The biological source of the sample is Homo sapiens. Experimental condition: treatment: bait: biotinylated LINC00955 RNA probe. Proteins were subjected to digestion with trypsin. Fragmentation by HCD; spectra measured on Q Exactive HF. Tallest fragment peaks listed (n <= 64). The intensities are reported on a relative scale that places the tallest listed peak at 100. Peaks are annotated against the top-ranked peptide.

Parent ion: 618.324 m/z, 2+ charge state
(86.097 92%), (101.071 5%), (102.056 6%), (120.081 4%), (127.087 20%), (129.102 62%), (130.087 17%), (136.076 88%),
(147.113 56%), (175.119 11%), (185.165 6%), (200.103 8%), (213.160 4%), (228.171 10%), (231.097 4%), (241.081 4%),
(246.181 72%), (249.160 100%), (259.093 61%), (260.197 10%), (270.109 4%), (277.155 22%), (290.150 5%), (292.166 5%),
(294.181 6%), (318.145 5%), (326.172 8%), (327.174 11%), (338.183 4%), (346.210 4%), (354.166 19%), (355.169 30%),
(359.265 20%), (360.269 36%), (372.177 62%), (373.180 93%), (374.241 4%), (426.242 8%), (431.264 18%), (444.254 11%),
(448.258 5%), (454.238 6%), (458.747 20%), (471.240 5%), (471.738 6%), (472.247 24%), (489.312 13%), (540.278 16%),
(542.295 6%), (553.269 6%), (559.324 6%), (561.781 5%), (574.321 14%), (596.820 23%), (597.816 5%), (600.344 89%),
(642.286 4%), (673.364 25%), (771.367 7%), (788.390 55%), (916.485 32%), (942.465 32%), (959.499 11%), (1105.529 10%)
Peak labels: y(1)+ at 147.113; y(2)+ at 260.197; y(3)+ at 374.241; y(4)+ at 431.264; y(5)+ at 559.324; y(6)+ at 673.364; y(7)+ at 788.390; y(8)+ at 959.499; y(9)++ at 561.781; b(2)+ at 277.155; b(3)+ at 448.258; y(1)-H2O+ at 129.102; y(1)-NH3+ at 130.087; y(5)-NH3+ at 542.295; y(7)-NH3+ at 771.367; y(8)-NH3+ at 942.465; y(8)-H2O++ at 471.240; y(8)-NH3++ at 471.738; y(9)-NH3+ at 1105.529; y(9)-NH3++ at 553.269; a(2)+ at 249.160; L/I immonium at 86.097; Q immonium at 101.071; Y immonium at 136.076
Interpretation: LYK[+43.0058]DNQGNLK - moderate, 80%; alternatively [+43.0058]-LYKDNQGNLK - very low, 10%
Measured neutral mass: 1234.633 Da